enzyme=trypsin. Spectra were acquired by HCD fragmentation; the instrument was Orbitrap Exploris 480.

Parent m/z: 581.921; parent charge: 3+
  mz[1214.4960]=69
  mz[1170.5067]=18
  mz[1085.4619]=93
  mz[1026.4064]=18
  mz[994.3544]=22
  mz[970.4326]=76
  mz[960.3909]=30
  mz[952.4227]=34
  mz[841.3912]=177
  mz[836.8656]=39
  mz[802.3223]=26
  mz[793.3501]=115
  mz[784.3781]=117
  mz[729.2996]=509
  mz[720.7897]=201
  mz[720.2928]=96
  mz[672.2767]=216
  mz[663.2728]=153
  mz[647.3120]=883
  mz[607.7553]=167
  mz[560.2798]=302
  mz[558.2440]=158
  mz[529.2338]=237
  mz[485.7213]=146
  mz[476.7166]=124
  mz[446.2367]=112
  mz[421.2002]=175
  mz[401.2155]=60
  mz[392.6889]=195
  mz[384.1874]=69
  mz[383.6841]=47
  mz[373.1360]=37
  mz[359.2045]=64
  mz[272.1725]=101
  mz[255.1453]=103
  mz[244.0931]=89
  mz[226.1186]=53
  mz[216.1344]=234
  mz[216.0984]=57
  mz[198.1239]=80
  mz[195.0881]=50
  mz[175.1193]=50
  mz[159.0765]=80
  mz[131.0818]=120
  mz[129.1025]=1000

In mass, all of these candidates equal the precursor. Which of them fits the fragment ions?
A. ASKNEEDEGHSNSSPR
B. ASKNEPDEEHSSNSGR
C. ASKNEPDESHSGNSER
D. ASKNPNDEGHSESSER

A

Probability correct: 99%
Labelled peaks: {"a2": 131.0818, "b2": 159.0765, "y1": 175.1193, "internal GH": 195.0881, "internal SK-H2O": 198.1239, "internal NE-CO": 216.0984, "internal SK": 216.1344, "internal NE": 244.0931, "y2-NH3": 255.1453, "y2": 272.1725, "y3": 359.2045, "internal NEE": 373.1360, "y7-H2O^2": 383.6841, "b4-NH3": 384.1874, "y7^2": 392.6889, "b4": 401.2155, "y8^2": 421.2002, "y4": 446.2367, "y9-H2O^2": 476.7166, "y9^2": 485.7213, "y14^3": 529.2338, "y15^3": 558.2440, "y5": 560.2798, "y11^2": 607.7553, "y6": 647.3120, "y12-H2O^2": 663.2728, "y12^2": 672.2767, "y13-H2O^2": 720.2928, "y13-NH3^2": 720.7897, "y13^2": 729.2996, "y7": 784.3781, "y14^2": 793.3501, "y15^2": 836.8656, "y8": 841.3912, "y9-H2O": 952.4227, "b9": 960.3909, "y9": 970.4326, "y10": 1085.4619, "y11": 1214.4960}